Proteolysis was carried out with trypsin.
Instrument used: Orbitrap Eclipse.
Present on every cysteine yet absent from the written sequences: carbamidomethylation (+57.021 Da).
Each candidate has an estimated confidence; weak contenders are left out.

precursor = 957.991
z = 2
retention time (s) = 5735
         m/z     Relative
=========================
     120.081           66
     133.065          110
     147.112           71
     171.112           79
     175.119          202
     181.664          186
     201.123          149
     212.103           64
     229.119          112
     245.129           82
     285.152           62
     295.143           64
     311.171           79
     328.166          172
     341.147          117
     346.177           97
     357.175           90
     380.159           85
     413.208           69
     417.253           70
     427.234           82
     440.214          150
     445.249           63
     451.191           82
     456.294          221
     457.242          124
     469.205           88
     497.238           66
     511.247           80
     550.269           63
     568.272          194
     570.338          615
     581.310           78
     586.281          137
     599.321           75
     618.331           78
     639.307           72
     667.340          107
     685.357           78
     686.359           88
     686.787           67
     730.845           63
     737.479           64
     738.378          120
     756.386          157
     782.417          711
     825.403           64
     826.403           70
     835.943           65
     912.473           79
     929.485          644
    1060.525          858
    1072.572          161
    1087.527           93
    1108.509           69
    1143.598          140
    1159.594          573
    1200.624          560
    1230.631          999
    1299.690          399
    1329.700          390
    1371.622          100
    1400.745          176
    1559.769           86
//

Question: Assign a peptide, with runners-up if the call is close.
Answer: VEQGTAVAVMFPDNPIAR (99%)

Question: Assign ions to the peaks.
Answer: 1230.63 is b12; 1060.53 is y9; 782.42 is y7; 929.49 is y8; 570.34 is y5; 1159.59 is y10; 1329.70 is y12; 456.29 is y4; 175.12 is y1; 568.27 is b6-H2O; 1400.75 is y13; 756.39 is b8; 440.21 is int. DNPI; 201.12 is a2; 586.28 is b6; 738.38 is b8-H2O; 229.12 is b2; 667.34 is b7-H2O; 357.18 is b3; 245.13 is int. FP; 171.11 is int. AV; 685.36 is b7; 497.24 is b5-H2O; 120.08 is imm(F); 212.10 is int. NP